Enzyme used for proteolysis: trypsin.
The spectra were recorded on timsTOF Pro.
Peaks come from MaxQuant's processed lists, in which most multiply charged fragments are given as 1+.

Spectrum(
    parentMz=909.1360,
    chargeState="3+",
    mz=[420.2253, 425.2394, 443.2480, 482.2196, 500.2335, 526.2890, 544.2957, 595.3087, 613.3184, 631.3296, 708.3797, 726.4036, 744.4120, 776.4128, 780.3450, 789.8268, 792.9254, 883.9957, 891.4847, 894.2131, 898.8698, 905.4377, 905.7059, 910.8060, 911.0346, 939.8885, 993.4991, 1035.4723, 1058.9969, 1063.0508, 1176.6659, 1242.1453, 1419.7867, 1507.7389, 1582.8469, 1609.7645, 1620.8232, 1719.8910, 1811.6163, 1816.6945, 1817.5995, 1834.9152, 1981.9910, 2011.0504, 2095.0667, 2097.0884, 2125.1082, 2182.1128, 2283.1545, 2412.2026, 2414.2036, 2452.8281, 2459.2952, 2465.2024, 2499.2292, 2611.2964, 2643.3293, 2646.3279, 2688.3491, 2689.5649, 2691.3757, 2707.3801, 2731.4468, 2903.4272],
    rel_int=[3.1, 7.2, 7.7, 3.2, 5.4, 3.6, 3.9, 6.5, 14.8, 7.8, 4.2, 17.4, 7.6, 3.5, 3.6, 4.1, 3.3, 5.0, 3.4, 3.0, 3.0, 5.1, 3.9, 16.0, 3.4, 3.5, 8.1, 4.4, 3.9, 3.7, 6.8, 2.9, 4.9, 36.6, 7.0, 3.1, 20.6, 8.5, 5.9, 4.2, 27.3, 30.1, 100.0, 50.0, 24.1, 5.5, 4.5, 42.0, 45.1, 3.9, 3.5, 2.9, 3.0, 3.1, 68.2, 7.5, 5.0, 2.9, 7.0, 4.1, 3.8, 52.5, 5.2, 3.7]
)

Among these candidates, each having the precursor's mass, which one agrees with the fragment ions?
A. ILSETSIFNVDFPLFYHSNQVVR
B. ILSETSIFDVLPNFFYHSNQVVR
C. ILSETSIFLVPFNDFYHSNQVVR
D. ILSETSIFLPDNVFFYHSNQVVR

B

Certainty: 0.99
Fragment matches: 420.2253 y_7^2, 425.2394 b_4-H2O, 443.2480 b_4, 526.2890 b_5-H2O, 544.2957 b_5, 613.3184 b_6-H2O, 631.3296 b_6, 726.4036 b_7-H2O, 744.4120 b_7, 891.4847 b_8, 1507.7389 y_12, 1620.8232 y_13, 1719.8910 y_14, 1834.9152 y_15, 1981.9910 y_16, 2095.0667 y_17, 2182.1128 y_18, 2283.1545 y_19, 2412.2026 y_20, 2499.2292 y_21